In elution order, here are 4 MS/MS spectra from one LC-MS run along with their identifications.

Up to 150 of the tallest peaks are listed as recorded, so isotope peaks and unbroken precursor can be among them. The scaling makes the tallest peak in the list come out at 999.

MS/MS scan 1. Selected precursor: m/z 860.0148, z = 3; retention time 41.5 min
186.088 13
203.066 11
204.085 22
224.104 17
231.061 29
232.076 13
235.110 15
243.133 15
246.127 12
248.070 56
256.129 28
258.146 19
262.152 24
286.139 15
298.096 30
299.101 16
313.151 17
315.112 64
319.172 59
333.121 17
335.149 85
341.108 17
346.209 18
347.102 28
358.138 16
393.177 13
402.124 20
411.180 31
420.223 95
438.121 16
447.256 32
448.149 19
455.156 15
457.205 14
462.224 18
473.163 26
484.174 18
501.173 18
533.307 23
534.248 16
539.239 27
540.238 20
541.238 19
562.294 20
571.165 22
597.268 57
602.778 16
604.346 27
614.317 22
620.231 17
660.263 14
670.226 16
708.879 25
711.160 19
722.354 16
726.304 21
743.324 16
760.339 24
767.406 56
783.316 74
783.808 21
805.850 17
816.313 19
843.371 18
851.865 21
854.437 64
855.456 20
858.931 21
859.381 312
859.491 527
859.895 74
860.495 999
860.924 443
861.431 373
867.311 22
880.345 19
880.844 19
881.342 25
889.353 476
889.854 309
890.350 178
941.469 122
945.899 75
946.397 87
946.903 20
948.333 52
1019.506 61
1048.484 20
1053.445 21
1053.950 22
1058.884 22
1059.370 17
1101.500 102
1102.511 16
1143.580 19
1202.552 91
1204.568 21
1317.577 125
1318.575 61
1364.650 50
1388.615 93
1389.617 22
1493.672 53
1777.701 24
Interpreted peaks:
m/z 203.066: a2
m/z 231.061: b2
m/z 258.146: y2-NH3
m/z 286.139: internal-ADV
m/z 346.209: y3
m/z 358.138: internal-DGNA
m/z 402.124: b4
m/z 447.256: y4
m/z 455.156: b5-H2O
m/z 473.163: b5
m/z 571.165: b6-NH3
m/z 670.226: b7-NH3
m/z 783.316: y14++
m/z 880.345: y16-H2O++
m/z 880.844: y16-H2O++ isotope
m/z 881.342: y16-H2O++ 2nd isotope
m/z 889.353: y16++
m/z 889.854: y16++ isotope
m/z 890.350: y16++ 2nd isotope
m/z 945.899: y17++
m/z 946.397: y17++ isotope
m/z 946.903: y17++ 2nd isotope
m/z 1048.484: y9
m/z 1777.701: y16
Peptide call: DDGNADVIPDDDGDDNEKDDTAQK as its M+1 isotope [good]

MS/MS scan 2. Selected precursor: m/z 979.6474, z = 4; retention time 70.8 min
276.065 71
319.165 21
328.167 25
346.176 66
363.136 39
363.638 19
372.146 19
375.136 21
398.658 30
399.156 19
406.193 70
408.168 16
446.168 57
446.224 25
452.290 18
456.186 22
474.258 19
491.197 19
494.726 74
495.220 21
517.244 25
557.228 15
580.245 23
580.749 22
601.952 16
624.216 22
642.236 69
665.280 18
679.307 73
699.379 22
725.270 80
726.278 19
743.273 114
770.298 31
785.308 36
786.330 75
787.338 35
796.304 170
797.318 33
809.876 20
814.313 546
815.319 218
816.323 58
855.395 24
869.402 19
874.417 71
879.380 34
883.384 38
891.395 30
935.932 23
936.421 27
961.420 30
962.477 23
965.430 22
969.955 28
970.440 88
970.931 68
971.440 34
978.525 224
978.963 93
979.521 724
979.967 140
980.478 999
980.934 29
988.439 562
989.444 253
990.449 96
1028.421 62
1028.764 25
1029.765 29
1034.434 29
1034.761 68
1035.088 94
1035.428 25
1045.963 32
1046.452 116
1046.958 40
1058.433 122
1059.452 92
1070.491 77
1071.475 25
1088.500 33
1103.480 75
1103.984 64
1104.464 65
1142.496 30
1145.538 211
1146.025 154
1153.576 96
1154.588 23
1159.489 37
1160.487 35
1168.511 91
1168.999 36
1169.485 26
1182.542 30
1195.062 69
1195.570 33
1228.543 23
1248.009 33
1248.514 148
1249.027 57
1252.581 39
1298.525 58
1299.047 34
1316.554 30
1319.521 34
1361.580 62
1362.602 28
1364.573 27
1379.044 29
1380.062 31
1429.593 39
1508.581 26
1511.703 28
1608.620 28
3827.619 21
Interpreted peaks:
m/z 276.065: internal-DC[Carbamidomethyl]
m/z 319.165: y3
m/z 328.167: internal-PFT-H2O
m/z 346.176: internal-PFT
m/z 363.136: b7-H2O++
m/z 363.638: b7-H2O++ isotope
m/z 372.146: b7++
m/z 398.658: b8-H2O++
m/z 399.156: b8-H2O++ isotope
m/z 406.193: y4
m/z 456.186: b9++
m/z 494.726: y9++
m/z 580.245: b11++
m/z 580.749: b11++ isotope
m/z 624.216: b6-H2O
m/z 642.236: b6
m/z 679.307: y6
m/z 725.270: b7-H2O
m/z 726.278: b7-H2O isotope
m/z 743.273: b7
m/z 796.304: b8-H2O
m/z 814.313: b8
m/z 815.319: b8 isotope
m/z 816.323: b8 2nd isotope
m/z 879.380: y16++
m/z 891.395: y8
m/z 935.932: y17++
m/z 970.440: y9-H2O
m/z 971.440: y9-H2O isotope
m/z 988.439: y9
m/z 989.444: y9 isotope
m/z 990.449: y9 2nd isotope
m/z 1034.434: y27+++
m/z 1034.761: y27+++ isotope
m/z 1035.088: y27+++ 2nd isotope
m/z 1035.428: y27+++ 3rd isotope
m/z 1045.963: y19++
m/z 1058.433: b10
m/z 1070.491: y10-NH3
m/z 1103.480: y20++
m/z 1103.984: y20++ isotope
m/z 1159.489: b11
m/z 1160.487: b11 isotope
m/z 1248.009: y22++
m/z 1248.514: y22++ isotope
m/z 1298.525: y23++
m/z 1319.521: b12
m/z 1361.580: y12
Peptide call: HGEC[Carbamidomethyl]SATAPFTC[Carbamidomethyl]TC[Carbamidomethyl]EDGYIAMGHNC[Carbamidomethyl]VPPDC[Carbamidomethyl]ISDGK as its M+1 isotope [firm]

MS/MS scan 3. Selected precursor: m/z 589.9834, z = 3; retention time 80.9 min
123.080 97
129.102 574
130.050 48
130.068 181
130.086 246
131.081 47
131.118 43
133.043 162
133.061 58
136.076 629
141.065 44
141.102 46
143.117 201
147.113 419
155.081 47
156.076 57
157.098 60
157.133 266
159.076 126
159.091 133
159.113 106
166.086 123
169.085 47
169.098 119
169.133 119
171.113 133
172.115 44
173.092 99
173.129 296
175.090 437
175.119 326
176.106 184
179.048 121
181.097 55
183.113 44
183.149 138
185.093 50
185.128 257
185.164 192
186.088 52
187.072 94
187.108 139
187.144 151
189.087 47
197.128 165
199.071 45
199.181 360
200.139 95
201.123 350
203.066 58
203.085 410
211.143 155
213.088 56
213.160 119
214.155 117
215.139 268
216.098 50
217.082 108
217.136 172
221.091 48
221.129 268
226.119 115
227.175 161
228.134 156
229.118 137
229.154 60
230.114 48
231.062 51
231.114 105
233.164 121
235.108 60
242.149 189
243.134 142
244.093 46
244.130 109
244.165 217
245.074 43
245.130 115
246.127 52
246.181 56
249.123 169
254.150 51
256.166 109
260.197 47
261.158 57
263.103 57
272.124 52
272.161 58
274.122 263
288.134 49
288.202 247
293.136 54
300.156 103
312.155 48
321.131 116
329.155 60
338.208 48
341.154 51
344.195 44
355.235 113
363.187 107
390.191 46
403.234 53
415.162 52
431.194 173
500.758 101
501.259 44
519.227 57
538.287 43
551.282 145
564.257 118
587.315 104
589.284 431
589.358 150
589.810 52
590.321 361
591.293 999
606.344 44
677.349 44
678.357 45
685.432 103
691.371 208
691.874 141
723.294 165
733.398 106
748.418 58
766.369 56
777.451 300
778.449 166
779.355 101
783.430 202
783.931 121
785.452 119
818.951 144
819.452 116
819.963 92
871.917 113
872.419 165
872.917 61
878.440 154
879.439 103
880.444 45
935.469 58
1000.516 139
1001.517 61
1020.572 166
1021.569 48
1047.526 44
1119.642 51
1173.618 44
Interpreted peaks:
m/z 129.102: y1-H2O
m/z 130.086: y1-NH3
m/z 136.076: imm Y
m/z 147.113: y1
m/z 175.090: a2
m/z 203.085: b2
m/z 229.154: y2-NH3
m/z 246.127: a3
m/z 246.181: y2
m/z 254.150: internal-ALS-H2O
m/z 256.166: internal-AAL
m/z 272.161: internal-ALS
m/z 274.122: b3
m/z 403.234: internal-AALF
m/z 691.371: y12++
m/z 691.874: y12++ isotope
m/z 777.451: y7
m/z 778.449: y7 isotope
m/z 783.430: y14++
m/z 783.931: y14++ isotope
m/z 818.951: y15++
m/z 819.452: y15++ isotope
m/z 1020.572: y9
m/z 1021.569: y9 isotope
m/z 1119.642: y10
Peptide call: MAALFDVDKPALSYVK [firm]

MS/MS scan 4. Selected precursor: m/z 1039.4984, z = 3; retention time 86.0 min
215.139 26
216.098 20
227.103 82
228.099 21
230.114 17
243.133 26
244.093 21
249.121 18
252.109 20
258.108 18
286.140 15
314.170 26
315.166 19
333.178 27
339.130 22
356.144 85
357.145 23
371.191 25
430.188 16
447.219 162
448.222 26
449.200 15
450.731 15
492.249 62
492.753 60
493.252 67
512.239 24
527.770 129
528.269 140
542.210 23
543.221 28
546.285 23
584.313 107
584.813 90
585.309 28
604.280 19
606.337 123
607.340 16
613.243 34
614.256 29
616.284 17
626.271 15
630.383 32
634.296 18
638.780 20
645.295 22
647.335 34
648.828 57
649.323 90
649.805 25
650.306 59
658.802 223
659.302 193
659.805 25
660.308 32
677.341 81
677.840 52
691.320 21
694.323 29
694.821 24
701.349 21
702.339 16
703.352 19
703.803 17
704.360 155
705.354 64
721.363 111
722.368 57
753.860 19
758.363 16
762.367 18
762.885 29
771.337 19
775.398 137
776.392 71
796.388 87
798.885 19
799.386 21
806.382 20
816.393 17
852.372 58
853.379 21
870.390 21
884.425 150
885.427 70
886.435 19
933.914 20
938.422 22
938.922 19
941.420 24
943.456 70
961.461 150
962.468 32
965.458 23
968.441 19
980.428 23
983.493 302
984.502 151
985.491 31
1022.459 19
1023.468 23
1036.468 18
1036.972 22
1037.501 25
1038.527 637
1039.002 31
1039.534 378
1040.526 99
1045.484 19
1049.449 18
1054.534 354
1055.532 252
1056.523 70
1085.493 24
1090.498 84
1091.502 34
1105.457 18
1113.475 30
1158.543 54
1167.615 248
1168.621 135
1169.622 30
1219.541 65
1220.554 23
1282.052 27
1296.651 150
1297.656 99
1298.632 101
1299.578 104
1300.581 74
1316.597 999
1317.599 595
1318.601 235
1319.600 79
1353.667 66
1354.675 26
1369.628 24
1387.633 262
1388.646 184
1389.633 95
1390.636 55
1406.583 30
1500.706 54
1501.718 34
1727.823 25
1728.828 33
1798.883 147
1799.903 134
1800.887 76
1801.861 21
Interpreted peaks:
m/z 215.139: internal-TL
m/z 216.098: internal-NE-CO
m/z 227.103: internal-PE
m/z 230.114: internal-AGT
m/z 243.133: internal-IE
m/z 244.093: internal-NE
m/z 252.109: b2
m/z 258.108: internal-GEA
m/z 314.170: internal-AIE
m/z 315.166: y3-H2O
m/z 333.178: y3
m/z 356.144: internal-PEE
m/z 357.145: internal-PEE isotope
m/z 371.191: internal-AIEG
m/z 430.188: y4-NH3
m/z 447.219: y4
m/z 448.222: y4 isotope
m/z 449.200: internal-DYVA
m/z 492.249: b8++
m/z 492.753: b8++ isotope
m/z 493.252: b4
m/z 527.770: b9++
m/z 528.269: y5-H2O
m/z 542.210: internal-PEEGE
m/z 546.285: y5
m/z 584.313: b10++
m/z 584.813: b10++ isotope
m/z 606.337: b5
m/z 607.340: b5 isotope
m/z 613.243: internal-PEEGEA
m/z 647.335: y6
m/z 648.828: b11++
m/z 649.323: b11++ isotope
m/z 649.805: y13-H2O++
m/z 650.306: y13-H2O++ isotope
m/z 658.802: y13++
m/z 659.302: y13++ isotope
m/z 659.805: y13++ 2nd isotope
m/z 660.308: y13++ 3rd isotope
m/z 677.341: b12++
m/z 677.840: b12++ isotope
m/z 694.323: y14++
m/z 694.821: y14++ isotope
m/z 703.352: b6-H2O
m/z 704.360: y7
m/z 721.363: b6
m/z 722.368: b6 isotope
m/z 758.363: y8-NH3
m/z 775.398: y8
m/z 798.885: b14-H2O++
m/z 799.386: b14-H2O++ isotope
m/z 884.425: b7
m/z 885.427: b7 isotope
m/z 886.435: b7 2nd isotope
m/z 943.456: y10-H2O
m/z 961.461: y10
m/z 962.468: y10 isotope
m/z 983.493: b8
m/z 984.502: b8 isotope
m/z 1022.459: y20-NH3++
m/z 1037.501: b9-NH3
m/z 1054.534: b9
m/z 1055.532: b9 isotope
m/z 1090.498: y11
m/z 1091.502: y11 isotope
m/z 1167.615: b10
m/z 1168.621: b10 isotope
m/z 1169.622: b10 2nd isotope
m/z 1219.541: y12
m/z 1220.554: y12 isotope
m/z 1296.651: b11
m/z 1297.656: b11 isotope
m/z 1299.578: y13-NH3
m/z 1300.581: y13-NH3 isotope
m/z 1316.597: y13
m/z 1317.599: y13 isotope
m/z 1318.601: y13 2nd isotope
m/z 1319.600: y13 3rd isotope
m/z 1353.667: b12
m/z 1354.675: b12 isotope
m/z 1369.628: y14-H2O
m/z 1387.633: y14
m/z 1388.646: y14 isotope
m/z 1500.706: y15
m/z 1501.718: y15 isotope
m/z 1727.823: b15
m/z 1728.828: b15 isotope
m/z 1798.883: b16
Peptide call: HNQLIDYVAIEGC[Carbamidomethyl]TLAPEEGEAGTVNEGK as its M+2 isotope [firm]

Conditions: The sample derives from Giardia lamblia ATCC 50803. Recorded for this sample: material: trophozoite cells; medium: TYI-S-33; strain: WB-C6; genotype: parental, metronidazole sensitive. Cleavage enzyme: trypsin. MS/MS on Q Exactive Plus, fragmentation by HCD.